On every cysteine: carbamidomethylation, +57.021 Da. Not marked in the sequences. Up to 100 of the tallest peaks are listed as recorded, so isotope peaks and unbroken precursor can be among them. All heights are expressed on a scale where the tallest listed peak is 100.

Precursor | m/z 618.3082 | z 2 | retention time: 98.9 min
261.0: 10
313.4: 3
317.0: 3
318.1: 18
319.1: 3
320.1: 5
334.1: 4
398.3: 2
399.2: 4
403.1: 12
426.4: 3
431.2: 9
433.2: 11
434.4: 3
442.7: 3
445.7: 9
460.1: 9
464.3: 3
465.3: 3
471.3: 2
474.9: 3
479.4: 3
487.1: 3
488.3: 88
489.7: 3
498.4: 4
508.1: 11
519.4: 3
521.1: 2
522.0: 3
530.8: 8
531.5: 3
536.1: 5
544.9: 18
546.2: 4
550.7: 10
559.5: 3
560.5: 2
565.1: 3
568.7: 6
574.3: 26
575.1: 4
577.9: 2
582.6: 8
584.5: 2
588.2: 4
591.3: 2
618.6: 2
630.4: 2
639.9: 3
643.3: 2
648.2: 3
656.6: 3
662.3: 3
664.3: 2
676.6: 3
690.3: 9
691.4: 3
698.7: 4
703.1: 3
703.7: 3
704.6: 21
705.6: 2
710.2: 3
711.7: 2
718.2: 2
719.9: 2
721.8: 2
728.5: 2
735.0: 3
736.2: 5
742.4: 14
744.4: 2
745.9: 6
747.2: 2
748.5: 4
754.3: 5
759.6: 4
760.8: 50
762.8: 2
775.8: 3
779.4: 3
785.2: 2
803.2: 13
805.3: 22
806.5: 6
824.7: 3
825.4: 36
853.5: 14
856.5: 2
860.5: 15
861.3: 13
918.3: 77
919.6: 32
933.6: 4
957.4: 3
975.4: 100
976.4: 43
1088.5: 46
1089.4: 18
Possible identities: {"(+26)-VGHLPCDIGLE": 0.40}
Annotated peaks: 261.0 y2, 318.1 y3, 431.2 y4, 546.2 y5, 803.2 y7, 320.1 b3, 433.2 b4, 690.3 b6, 805.3 b7, 403.1 b7²⁺, 918.3 b8, 975.4 b9, 488.3 b9²⁺, 1088.5 b10, 544.9 b10²⁺, 785.2 y7-H2O, 957.4 b9-H2O, 434.4 b4 isotope, 691.4 b6 isotope, 976.4 b9 isotope, 1089.4 b10 isotope

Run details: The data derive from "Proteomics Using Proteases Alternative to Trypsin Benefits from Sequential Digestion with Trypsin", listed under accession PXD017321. organism=Schizosaccharomyces pombe OY26. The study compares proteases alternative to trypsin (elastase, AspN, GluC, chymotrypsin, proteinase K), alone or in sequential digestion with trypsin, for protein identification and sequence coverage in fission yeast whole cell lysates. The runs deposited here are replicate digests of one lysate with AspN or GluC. The sample: strain: oy26; material: whole cell lysate; extract: in-gel digest with GluC. The digest was prepared with Glu-C. Spectra from LTQ Orbitrap Elite, fragmentation method CID. MS2 resolution: low (0.5 m/z tolerance).